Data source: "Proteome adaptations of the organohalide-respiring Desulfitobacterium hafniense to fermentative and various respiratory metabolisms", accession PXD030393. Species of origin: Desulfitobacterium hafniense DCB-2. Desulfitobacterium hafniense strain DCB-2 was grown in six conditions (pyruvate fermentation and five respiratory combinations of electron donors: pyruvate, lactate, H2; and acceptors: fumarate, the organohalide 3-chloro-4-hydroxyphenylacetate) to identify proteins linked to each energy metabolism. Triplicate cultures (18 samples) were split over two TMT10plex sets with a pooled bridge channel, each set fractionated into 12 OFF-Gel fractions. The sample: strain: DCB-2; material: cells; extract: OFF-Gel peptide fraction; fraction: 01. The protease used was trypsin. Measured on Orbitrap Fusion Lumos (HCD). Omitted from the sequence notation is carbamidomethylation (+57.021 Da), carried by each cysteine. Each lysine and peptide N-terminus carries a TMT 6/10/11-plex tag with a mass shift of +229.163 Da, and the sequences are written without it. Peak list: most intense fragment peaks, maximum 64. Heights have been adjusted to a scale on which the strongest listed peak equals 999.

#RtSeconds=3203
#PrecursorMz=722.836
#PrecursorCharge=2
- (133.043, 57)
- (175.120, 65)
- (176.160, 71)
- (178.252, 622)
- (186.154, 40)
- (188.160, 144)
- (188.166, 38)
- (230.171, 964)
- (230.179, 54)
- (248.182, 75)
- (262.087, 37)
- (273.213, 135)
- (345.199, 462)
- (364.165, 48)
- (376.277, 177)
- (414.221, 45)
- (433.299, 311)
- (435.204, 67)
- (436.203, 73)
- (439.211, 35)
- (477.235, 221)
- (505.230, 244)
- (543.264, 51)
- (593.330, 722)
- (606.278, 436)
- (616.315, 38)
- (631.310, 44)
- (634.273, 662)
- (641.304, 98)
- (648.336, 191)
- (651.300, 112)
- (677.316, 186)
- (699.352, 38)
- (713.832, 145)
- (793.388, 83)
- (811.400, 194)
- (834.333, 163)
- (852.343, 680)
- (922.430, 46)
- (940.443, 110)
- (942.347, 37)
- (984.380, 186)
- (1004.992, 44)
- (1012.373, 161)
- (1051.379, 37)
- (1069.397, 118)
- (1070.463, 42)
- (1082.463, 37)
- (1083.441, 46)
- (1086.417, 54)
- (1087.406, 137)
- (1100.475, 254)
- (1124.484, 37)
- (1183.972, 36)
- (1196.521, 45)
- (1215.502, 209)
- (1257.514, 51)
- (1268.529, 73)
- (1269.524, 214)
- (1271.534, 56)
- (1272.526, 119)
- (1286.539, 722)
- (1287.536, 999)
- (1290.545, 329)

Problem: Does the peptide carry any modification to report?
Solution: Yes, specifically dioxidation on W4.

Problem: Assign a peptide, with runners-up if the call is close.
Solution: {"DCEW[+31.9898]CGK": "90%"}

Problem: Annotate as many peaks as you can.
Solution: 376.277 y(1) | 433.299 y(2) | 593.330 y(3) | 811.400 y(4) | 940.443 y(5) | 1100.475 y(6) | 345.199 b(1) | 505.230 b(2) | 634.273 b(3) | 852.343 b(4) | 1012.373 b(5) | 1069.397 b(6) | 793.388 y(4)-H2O | 922.430 y(5)-H2O | 1082.463 y(6)-H2O | 1083.441 y(6)-NH3 | 834.333 b(4)-H2O | 1051.379 b(6)-H2O | 477.235 a(2) | 606.278 a(3) | 984.380 a(5) | 713.832 prec-H2O++ | 133.043 immonium C(cam) | 230.171 intact tag

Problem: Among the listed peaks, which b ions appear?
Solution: b1, b2, b3, b4, b5 and b6.

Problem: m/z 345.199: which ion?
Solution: The signal at m/z 345.199 corresponds to b(1), namely the first residue (D), charge 1+.

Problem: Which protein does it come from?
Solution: Elongation factor Tu (tuf, B8G1W4), residues 187 to 193.

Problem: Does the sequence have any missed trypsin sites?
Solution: None.